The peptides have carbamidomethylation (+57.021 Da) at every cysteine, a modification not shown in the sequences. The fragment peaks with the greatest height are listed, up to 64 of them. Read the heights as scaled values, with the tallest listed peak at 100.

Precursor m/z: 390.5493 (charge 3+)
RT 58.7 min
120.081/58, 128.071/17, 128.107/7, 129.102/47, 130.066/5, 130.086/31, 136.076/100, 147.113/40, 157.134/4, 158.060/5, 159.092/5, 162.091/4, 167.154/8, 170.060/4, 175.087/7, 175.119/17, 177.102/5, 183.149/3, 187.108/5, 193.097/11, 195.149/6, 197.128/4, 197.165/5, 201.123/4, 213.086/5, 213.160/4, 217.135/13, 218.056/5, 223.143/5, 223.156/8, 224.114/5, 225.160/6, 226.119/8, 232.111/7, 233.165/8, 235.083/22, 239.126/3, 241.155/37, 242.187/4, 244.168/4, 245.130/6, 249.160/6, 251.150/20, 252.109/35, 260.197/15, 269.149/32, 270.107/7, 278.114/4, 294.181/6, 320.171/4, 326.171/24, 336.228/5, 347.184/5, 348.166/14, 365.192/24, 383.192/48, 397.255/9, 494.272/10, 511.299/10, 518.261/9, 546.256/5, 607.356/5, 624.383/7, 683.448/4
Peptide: [+26.0157]-IEGGYLNHLK
Estimated confidence: fairly confident
Modified residues: an acetaldehyde adduct on the N-terminus; Calculated mass: 1168.6241 Da; Precursor mass error: +1.7 ppm; Matched intensity: 62%; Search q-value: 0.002; From protein: Probable cytosol aminopeptidase (pepA, Q73QZ3); Protein positions: 21-30
Fragment assignments:
129.10	y1-H2O
130.09	y1-NH3
136.08	imm Y
147.11	y1
223.16	int(HL-CO)
224.11	int(NH-CO)
241.16	a2
242.19	y2-H2O
251.15	int(HL)
252.11	int(NH)
260.20	y2
269.15	b2
278.11	int(GGY)
326.17	b3
365.19	int(LNH)
383.19	b4
397.26	y3
494.27	y4-NH3
511.30	y4
518.26	a5
546.26	b5
607.36	y5-NH3
624.38	y5

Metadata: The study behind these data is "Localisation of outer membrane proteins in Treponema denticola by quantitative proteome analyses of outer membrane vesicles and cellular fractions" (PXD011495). Derived from Treponema denticola ATCC 35405. Recorded for this sample: strain: ATCC 35405. Enzyme: trypsin. The peptides were measured on Q Exactive.